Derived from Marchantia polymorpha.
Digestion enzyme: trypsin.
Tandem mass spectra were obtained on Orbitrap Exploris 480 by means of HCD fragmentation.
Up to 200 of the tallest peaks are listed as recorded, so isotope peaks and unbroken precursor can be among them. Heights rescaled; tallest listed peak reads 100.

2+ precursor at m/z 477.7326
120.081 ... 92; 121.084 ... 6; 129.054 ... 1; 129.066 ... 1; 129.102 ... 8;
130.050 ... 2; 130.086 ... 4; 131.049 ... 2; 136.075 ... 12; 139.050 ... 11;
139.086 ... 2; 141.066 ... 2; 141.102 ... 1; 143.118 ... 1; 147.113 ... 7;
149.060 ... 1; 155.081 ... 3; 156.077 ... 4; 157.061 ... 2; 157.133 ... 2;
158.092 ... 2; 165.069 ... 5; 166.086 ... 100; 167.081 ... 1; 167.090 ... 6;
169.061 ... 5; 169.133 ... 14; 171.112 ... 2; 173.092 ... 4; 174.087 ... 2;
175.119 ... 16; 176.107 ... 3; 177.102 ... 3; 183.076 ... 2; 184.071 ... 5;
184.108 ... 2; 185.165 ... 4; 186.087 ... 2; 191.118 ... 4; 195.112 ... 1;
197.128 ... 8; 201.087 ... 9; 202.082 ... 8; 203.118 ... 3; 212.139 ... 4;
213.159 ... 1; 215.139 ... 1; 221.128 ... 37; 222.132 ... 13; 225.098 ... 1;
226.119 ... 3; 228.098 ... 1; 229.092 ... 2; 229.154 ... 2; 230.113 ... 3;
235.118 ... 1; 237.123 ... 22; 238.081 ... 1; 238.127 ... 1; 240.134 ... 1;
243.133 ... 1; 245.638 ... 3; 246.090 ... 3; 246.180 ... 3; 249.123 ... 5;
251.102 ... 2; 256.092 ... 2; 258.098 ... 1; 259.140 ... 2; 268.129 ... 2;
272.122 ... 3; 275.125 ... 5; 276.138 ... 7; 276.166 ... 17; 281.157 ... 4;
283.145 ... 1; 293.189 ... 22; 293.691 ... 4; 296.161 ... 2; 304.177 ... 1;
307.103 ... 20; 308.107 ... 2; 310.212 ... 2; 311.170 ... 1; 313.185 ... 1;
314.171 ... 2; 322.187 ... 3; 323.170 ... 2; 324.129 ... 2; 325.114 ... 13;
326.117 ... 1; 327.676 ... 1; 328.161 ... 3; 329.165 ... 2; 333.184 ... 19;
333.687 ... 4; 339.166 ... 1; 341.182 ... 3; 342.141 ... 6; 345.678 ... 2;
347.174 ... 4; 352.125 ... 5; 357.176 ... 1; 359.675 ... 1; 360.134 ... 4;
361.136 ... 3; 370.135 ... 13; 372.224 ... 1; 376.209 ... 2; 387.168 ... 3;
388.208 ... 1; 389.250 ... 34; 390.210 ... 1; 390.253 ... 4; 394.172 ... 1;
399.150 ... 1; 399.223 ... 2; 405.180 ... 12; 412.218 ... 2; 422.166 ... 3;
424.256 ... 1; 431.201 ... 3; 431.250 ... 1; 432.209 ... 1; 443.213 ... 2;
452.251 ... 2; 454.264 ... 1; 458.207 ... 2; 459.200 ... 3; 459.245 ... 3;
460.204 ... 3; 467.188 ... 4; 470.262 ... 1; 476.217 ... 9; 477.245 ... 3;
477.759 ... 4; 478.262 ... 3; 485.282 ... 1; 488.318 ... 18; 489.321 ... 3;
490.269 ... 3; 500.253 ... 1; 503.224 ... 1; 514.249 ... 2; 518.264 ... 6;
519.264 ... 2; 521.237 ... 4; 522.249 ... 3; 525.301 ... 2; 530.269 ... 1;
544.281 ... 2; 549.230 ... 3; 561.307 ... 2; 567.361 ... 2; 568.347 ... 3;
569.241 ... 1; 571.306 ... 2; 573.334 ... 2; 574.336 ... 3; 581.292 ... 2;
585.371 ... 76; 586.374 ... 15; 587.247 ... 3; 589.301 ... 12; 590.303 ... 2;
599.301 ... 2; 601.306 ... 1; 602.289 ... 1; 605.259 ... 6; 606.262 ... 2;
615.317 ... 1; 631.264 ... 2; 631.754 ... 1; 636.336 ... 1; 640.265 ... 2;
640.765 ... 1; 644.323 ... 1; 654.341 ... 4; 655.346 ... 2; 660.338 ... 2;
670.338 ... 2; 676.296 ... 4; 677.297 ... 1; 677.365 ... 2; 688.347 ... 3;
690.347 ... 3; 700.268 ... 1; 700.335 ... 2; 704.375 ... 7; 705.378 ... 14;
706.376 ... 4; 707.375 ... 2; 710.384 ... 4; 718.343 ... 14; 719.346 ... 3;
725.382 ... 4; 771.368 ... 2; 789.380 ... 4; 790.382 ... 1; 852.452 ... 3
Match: M(ox)KEIAEAF
ID confidence: 0.99
Molecular formula: C42H67N9O14S
Error: -2.3 ppm
Bond coverage: 6 of 7
Observed mass: 953.451 Da
Termini: one end was not made by the enzyme
Identified fragments: y1 +F = 166.086, y2 +A = 237.123, b2 +M(ox)K = 276.138, b3 +E = 405.180, b4 +I = 518.264, b5 +A = 589.301, b6 +E = 718.343, b6(2+) = 359.675, b7 +A = 789.380, b2-64 = 212.139, b3-64 = 341.182, b3-18 = 387.168, b4-64 = 454.264, b4-18 = 500.253, b5-64 = 525.301, b6-64 = 654.341, b6-18 = 700.335, b7-64 = 725.382, b7-18 = 771.368, a4 = 490.269, a5 = 561.307, a6 = 690.347, internal AEA = 272.122, internal EIA-18 = 296.161, internal EIA = 314.171, internal EIAE = 443.213, imm. F = 120.081, imm. F+i = 121.084, y1+i = 167.090, y2+i = 238.127, b4+i = 519.264, b5+i = 590.303, b6-64+i = 655.346, b6+i = 719.346, b7+i = 790.382